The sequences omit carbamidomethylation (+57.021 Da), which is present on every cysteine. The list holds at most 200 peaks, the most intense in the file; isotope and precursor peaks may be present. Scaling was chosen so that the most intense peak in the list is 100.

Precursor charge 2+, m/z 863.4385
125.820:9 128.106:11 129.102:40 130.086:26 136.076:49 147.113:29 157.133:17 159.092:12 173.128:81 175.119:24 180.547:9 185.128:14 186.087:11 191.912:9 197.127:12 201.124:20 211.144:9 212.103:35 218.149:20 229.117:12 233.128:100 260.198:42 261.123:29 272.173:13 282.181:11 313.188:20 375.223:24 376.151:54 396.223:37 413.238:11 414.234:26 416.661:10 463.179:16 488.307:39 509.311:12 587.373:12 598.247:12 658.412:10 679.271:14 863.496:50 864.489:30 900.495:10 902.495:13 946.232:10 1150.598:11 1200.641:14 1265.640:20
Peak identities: 129.102: y1-H2O, 130.086: y1-NH3, 136.076: Imm-Y, 147.113: y1, 173.128: a2, 201.124: b2, 260.198: y2, 375.223: y3, 376.151: PYD internal, 463.179: PYDS internal, 488.307: y4, 587.373: y5, 658.412: y6, 1150.598: y10, 1265.640: y11
Suggested sequence: TVPYDSYQNAVLDLK
Estimated probability: 99%
Elemental formula: C78H120N18O26 | Error: +0.2 ppm | Share of listed intensity explained: 43% | Protein: Arginine ABC transporter, substrate-binding protein (artI, B4ET20) | Protein positions: 152-166 | Measured neutral mass: 1724.862 Da | Order taken from the database: T1-V2, P3-Y4, S6-N9

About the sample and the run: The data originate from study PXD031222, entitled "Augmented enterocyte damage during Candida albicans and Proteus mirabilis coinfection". The study covers Candida albicans and Proteus mirabilis HI4320. The study asks why coinfection of enterocytes with Candida albicans and Proteus mirabilis causes more host cell damage than either microbe alone. For proteomics, P. mirabilis was grown in plain cell culture medium (KBM) or in Candida-conditioned KBM (CCM) for 5 h. Bacterial pellets (proteome) and supernatants (secretome) were analysed to compare hemolysin HpmA abundance. The protease used was trypsin. Acquired on Q Exactive HF.